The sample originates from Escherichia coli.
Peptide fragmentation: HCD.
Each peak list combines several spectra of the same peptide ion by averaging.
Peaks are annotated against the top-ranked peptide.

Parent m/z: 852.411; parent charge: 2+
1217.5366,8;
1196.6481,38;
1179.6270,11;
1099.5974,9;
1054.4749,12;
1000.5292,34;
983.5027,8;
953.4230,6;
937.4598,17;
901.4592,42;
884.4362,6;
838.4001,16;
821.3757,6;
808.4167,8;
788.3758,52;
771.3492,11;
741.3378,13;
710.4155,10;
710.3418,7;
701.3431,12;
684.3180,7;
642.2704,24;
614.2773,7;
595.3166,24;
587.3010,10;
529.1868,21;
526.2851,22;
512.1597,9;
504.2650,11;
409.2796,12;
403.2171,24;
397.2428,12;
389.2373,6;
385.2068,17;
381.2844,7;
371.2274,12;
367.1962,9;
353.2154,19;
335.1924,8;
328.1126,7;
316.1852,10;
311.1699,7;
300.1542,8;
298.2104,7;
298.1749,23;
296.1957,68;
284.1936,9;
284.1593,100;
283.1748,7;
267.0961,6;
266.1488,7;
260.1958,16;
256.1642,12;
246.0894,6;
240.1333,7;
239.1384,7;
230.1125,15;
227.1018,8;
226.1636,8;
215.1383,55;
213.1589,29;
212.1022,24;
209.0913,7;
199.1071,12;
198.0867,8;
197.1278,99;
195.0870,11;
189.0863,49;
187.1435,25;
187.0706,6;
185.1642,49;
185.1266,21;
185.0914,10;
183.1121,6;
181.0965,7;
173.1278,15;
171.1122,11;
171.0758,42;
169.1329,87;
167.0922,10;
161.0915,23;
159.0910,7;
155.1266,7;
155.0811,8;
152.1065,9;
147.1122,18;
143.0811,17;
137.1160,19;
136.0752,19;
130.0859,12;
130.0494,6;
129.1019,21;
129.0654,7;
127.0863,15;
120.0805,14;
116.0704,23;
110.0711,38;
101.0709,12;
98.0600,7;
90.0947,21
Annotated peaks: y(1) +K[Label:13C(6)15N(2)] (155.1266), y(2) +A (226.1636), y(15)++ (788.3758), b(2) +GA (129.0654), b(3) +T (230.1125), y(1)-H2O (137.1160), b(3)-H2O (212.1022), b(4)-H2O (311.1699), a(2) (101.0709), immonium W (159.0910)
Best match: GATVTTAESC[Carbamidomethyl]TGGWVAK[Label:13C(6)15N(2)]
Est. probability: 0.90
PTMs: carbamidomethylation on C10 and a heavy SILAC label on K17 | Calculated monoisotopic mass: 1702.8076 Da | Backbone bonds with an ion: 4 of 16 | From protein: Nicotinamide-nucleotide amidohydrolase PncC (pncC, P0A6G3) | Residues: 21-37 | Residues whose order the peaks leave open: G1-A2, V4-V15